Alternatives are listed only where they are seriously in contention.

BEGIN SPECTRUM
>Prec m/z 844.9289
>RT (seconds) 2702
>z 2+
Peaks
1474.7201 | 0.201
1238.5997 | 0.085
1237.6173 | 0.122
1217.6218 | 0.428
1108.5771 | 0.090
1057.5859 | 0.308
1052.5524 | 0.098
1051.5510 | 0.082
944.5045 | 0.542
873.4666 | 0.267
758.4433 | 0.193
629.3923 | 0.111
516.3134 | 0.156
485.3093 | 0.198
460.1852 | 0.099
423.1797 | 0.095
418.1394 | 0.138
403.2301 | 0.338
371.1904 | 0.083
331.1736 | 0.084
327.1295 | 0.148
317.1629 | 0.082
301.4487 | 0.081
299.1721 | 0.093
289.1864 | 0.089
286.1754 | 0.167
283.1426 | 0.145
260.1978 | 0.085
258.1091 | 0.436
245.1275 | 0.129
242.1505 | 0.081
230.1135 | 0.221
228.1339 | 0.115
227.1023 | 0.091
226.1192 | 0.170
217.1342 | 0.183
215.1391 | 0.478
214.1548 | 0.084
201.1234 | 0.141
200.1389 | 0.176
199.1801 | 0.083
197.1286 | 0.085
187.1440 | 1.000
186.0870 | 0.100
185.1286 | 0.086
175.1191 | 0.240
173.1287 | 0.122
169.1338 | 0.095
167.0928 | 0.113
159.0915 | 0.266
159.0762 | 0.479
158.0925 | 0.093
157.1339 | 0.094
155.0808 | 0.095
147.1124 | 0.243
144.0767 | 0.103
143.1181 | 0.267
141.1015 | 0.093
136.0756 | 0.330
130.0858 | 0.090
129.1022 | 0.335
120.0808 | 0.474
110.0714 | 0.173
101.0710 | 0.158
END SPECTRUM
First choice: TIAE(cam)C(cam)LADELINAAK, probability 90%
Molecular formula: C71H121N19O26S
Precursor error: -1.1 ppm
Explained intensity: 47%
Backbone bonds with an ion: 12 of 14
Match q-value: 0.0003
Precursor neutral mass: 1687.843 Da
Stretches of unproven order: T1-I2
Fragment ions:
a2 187.1440
y9 944.5045
b2 215.1391
y11 1217.6218
y4 403.2301
y1-H2O 129.1022
y10 1057.5859
y8 873.4666
y1 147.1124
y13 1474.7201
y7 758.4433
y2-H2O 200.1389
b3 286.1754
y5 516.3134
y2-NH3 201.1234
int(AE(cam)C(cam)) 418.1394
y6 629.3923
int(E(cam)C(cam)L) 460.1852
int(INA) 299.1721
y1-NH3 130.0858
y3 289.1864
b2-H2O 197.1286
int(IAE(cam)) 371.1904

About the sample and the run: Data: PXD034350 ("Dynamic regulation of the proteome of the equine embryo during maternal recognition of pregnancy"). Origin (species): Equus caballus. The sample: material: embryo (conceptus). The peptides come from proteins digested with trypsin. The peptide ions were fragmented by HCD; the mass spectrometer was Q Exactive HF.